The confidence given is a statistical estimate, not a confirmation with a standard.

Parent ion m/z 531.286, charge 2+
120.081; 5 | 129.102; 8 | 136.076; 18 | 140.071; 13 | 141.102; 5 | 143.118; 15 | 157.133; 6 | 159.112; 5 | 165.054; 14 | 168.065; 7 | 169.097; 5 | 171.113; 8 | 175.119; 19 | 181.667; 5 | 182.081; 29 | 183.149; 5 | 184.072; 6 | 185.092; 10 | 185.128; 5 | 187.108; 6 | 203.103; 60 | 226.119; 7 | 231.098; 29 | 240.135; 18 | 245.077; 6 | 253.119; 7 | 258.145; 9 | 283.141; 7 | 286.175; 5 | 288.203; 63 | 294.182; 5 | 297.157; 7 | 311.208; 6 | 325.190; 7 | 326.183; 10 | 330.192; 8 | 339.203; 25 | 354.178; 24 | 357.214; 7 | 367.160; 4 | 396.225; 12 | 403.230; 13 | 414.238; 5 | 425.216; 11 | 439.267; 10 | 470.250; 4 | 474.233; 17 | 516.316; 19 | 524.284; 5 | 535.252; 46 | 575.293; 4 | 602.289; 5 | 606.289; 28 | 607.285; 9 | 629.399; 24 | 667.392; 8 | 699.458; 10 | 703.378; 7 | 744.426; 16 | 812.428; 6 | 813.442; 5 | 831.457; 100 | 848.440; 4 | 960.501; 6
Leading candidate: GISVVAPAGGAY (confidence 99%)
Modifications: none
Explained intensity: 30%
Backbone bonds with an ion: 8 of 11
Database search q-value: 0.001
Source protein: MPT51/MPB51 antigen (mpt51, P9WQN7)
Protein's organism: Mycobacterium tuberculosis
Observed mass: 1060.557 Da
Residues whose order the peaks leave open: G1-I2, P7-A8
Fragment matches:
m/z 136.076: Y immonium
m/z 143.118: a2
m/z 171.113: b2
m/z 182.081: y1
m/z 226.119: int. PAG
m/z 240.135: b3-H2O
m/z 253.119: y2
m/z 258.145: b3
m/z 283.141: int. PAGG
m/z 286.175: int. SVV
m/z 297.157: int. APAG
m/z 339.203: b4-H2O
m/z 354.178: int. PAGGA
m/z 357.214: b4
m/z 367.160: y4
m/z 535.252: y6
m/z 606.289: y7

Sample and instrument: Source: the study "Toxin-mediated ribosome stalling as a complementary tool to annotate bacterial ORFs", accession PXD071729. This one is from Mycobacterium tuberculosis H37Rv. Protease used: trypsin. What were the spectra measured on? Orbitrap Eclipse.